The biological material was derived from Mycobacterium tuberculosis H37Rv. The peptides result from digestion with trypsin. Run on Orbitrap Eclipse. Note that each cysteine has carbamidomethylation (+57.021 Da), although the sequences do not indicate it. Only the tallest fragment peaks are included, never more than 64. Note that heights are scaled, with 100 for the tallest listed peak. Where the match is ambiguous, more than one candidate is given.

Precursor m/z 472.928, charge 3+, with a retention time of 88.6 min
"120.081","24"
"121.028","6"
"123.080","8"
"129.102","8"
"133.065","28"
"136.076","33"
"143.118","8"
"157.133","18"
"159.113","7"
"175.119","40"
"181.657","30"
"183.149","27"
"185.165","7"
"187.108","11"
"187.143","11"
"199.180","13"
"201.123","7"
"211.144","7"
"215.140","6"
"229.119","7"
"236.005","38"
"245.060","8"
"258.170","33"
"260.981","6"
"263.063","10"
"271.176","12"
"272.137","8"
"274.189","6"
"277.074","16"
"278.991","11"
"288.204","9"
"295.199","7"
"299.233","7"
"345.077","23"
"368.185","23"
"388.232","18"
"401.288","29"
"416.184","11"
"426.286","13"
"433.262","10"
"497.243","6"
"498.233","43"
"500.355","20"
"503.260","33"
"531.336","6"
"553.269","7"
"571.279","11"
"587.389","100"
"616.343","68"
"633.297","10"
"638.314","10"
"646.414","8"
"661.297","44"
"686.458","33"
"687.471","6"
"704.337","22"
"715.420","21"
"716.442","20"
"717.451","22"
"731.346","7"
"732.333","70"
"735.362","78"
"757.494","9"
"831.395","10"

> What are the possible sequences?
ASITSELVLDNVR
ID confidence: 99%
Not ruled out: none

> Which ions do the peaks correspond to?
175.119 -> y1, 274.189 -> y2, 388.232 -> y3, 503.260 -> y4, 571.279 -> b6-H2O, 616.343 -> y5, 715.420 -> y6

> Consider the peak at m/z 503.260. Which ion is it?
The signal at m/z 503.260 corresponds to y4, namely the last 4 residues (DNVR), charge 1+.